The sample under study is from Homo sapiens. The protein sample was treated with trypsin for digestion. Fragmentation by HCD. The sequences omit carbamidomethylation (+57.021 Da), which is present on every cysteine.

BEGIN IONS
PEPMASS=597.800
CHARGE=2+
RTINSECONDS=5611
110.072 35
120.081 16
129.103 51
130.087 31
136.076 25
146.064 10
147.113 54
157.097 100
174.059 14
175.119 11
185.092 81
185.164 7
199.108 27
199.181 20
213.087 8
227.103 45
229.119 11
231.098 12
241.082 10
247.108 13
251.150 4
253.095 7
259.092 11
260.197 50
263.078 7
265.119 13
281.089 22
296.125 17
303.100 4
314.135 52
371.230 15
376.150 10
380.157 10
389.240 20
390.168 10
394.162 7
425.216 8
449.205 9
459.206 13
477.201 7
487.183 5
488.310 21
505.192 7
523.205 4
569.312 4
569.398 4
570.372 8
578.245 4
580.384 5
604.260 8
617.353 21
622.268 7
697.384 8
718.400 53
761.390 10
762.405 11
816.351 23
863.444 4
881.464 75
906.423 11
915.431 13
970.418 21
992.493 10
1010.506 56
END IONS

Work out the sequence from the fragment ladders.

Taking the precursor at m/z 597.800 with its charge of 2+, we get a neutral mass of 1193.585 Da.

y-ion ladder, read starting at the C-terminus, from H2O plus a proton (19.018):
y1 147.113: +128.095 = K
y2 260.197: +113.084 = L/I
y3 389.240: +129.043 = E
y4 488.310: +99.070 = V
y5 617.353: +129.043 = E
y6 718.400: +101.047 = T
y7 881.464: +163.064 = Y
y8 1010.506: +129.042 = E
Taking the last y ion from MH+ leaves 184.09 = a mass that would fit P + S

b series (read from the N-terminus; start 1.007, a proton):
b2 185.092: +184.085 = a mass that would fit P + S
b3 314.135: +129.043 = E
b4 477.201: +163.066 = Y
b5 578.245: +101.044 = T

These singly charged ions give only part of the sequence: <gap 184.085>EYTEVELK. L is written for L/I.

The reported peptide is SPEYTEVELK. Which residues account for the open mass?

SP weighs 184.085, for the gap of 184.085.
Total: 1193.582 Da calculated, 1193.585 Da from the precursor.

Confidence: very strong, 99%
Matched peaks: 147.113 is y1 | 260.197 is y2 | 389.240 is y3 | 488.310 is y4 | 617.353 is y5 | 718.400 is y6 | 881.464 is y7 | 1010.506 is y8 | 185.092 is b2 | 314.135 is b3 | 477.201 is b4 | 578.245 is b5 | 129.103 is y1-H2O | 130.087 is y1-NH3 | 371.230 is y3-H2O | 992.493 is y8-H2O | 296.125 is b3-H2O | 157.097 is a2 | 449.205 is a4 | 199.108 is int(PE-CO) | 213.087 is int(TE-H2O) | 227.103 is int(PE) | 229.119 is int(EV) | 231.098 is int(TE) | 247.108 is int(YT-H2O) | 265.119 is int(YT) | 376.150 is int(EYT-H2O) | 390.168 is int(PEY) | 394.162 is int(EYT) | 459.206 is int(TEVE) | 523.205 is int(EYTE) | 136.076 is imm Y